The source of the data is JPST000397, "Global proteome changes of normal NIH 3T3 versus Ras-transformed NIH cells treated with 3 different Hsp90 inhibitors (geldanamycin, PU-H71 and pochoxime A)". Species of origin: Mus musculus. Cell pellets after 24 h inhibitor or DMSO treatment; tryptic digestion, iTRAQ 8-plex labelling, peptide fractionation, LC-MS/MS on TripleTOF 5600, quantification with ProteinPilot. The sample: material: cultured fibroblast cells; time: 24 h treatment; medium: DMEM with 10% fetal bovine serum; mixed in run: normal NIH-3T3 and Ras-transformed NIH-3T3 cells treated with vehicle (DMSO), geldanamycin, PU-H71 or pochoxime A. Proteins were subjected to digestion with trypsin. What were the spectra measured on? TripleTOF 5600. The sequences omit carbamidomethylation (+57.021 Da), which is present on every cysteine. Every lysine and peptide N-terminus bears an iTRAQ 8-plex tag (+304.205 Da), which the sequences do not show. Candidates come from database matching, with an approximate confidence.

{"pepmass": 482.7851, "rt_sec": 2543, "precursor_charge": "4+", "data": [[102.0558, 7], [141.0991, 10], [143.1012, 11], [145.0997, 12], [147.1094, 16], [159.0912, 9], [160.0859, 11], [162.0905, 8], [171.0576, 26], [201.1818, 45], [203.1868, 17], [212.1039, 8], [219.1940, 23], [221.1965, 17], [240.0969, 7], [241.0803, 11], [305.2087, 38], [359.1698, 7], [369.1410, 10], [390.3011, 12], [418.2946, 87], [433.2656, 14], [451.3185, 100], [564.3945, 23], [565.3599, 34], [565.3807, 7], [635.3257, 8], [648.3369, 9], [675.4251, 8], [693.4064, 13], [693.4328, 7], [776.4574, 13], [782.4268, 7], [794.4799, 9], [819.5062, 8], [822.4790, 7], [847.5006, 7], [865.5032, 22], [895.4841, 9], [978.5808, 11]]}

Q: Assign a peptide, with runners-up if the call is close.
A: LFQTALQEEIK (very strong)

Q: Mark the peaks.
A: 102.0558 -> Imm-E, 305.2087 -> tag ion, 390.3011 -> a1+, 418.2946 -> b1+, 451.3185 -> y1+, 564.3945 -> y2+, 565.3599 -> b2+, 675.4251 -> b3-H2O+, 693.4328 -> b3+, 776.4574 -> b4-H2O+, 794.4799 -> b4+, 822.4790 -> y4+, 847.5006 -> b5-H2O+, 865.5032 -> b5+, 978.5808 -> b6+

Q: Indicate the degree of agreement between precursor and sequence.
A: m/z (calc) = 482.7883; error = -6.6 ppm.

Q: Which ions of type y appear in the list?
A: y1, y2 and y4.

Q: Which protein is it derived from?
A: Ras GTPase-activating-like protein IQGAP1 (Iqgap1, Q9JKF1), residues 1025 to 1035.